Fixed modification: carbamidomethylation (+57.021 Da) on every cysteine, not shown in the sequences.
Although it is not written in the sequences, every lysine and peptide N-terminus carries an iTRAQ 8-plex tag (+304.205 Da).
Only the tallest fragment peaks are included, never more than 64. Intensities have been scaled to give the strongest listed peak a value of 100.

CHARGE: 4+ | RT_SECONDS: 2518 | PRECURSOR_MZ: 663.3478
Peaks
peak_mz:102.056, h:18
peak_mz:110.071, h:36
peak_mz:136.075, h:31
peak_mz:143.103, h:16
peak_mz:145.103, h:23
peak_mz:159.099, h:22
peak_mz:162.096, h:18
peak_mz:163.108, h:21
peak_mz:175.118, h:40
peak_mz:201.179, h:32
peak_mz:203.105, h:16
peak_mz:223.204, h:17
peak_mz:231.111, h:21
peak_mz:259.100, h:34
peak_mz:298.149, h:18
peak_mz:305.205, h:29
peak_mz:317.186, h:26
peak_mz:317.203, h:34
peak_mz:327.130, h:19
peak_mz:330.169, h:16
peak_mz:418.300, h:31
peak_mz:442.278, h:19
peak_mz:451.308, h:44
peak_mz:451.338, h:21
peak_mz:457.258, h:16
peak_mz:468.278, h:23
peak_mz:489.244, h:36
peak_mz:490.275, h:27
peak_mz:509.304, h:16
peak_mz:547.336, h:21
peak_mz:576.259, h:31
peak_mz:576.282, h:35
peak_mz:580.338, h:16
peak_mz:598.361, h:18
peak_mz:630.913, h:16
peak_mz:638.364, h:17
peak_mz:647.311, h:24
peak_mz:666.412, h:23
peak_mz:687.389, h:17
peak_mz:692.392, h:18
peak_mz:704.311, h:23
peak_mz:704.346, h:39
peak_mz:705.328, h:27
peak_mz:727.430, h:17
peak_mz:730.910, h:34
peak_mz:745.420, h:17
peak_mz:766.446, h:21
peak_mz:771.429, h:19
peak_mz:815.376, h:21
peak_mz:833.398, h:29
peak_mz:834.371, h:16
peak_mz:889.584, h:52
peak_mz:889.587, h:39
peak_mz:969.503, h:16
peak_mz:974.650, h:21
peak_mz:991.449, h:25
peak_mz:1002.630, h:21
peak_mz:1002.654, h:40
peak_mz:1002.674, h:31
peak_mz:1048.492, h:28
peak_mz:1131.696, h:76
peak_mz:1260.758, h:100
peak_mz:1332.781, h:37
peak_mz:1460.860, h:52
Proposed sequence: RLTTIIEEAEAAGGTEGASGDAAR
How sure: 0.99
Molecular formula: C102[13C]7H184N33[15N]O42
Monoisotopic mass: 2649.3513 Da
Mass error: +4.1 ppm
Matched intensity: 36%
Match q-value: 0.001
Explained peaks:
175.12	y1
159.10	y3^2
489.24	y5
576.28	y6
647.31	y7
704.35	y8
991.45	y11
889.58	b5
1002.65	b6
1131.70	b7
1260.76	b8
1460.86	b10
730.91	b10^2
766.45	b11^2
815.38	y9-H2O
102.06	Imm-E

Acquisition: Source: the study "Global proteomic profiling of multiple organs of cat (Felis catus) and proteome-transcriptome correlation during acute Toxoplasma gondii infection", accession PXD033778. The sample comes from Felis catus. Conditions of this sample: time: 7 days post-infection. Protease for the digest: trypsin. Instrument: TripleTOF 5600.